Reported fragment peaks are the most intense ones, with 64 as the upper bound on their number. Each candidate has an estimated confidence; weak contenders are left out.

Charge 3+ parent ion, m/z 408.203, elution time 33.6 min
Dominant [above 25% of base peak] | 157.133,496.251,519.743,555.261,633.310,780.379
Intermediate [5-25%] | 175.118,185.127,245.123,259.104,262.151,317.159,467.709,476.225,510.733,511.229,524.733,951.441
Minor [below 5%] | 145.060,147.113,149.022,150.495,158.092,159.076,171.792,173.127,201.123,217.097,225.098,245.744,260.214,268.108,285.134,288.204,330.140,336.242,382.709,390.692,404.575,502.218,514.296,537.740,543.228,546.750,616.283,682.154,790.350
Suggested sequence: LASGNFHSFSR, probability 0.99
Modified residues: none
Chemical formula: C54H79N17O16
Bonds covered: 8 of 10
Precursor neutral mass: 1221.587 Da
Cleavage: one end was not made by the enzyme
Residues whose order the peaks leave open: G4-N5, S8-F9
Marked peaks: y4 496.251 | y5 633.310 | y9++ 519.743 | y6 780.379 | a2 157.133 | y10++ 555.261 | y8++ 476.225 | y5++ 317.159 | y1 175.118 | internal SGN 259.104 | b2 185.127 | y9-NH3++ 511.229 | y8 951.441 | y9-H2O++ 510.733 | y8-NH3++ 467.709 | y2 262.151 | y2-NH3 245.123 | y5-NH3 616.283 | internal AS 159.076 | y10-NH3++ 546.750 | y6++ 390.692 | internal HS 225.098 | internal SG 145.060 | internal FH 285.134 | internal ASGN 330.140 | y1-NH3 158.092

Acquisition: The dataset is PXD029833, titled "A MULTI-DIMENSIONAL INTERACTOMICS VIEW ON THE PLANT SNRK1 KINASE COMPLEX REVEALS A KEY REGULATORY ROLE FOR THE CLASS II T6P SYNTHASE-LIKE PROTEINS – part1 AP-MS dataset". Sample: Arabidopsis thaliana. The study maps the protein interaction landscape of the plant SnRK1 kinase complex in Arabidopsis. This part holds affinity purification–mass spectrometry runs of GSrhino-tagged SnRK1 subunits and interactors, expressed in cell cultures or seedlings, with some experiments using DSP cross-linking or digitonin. Protein cleavage by trypsin.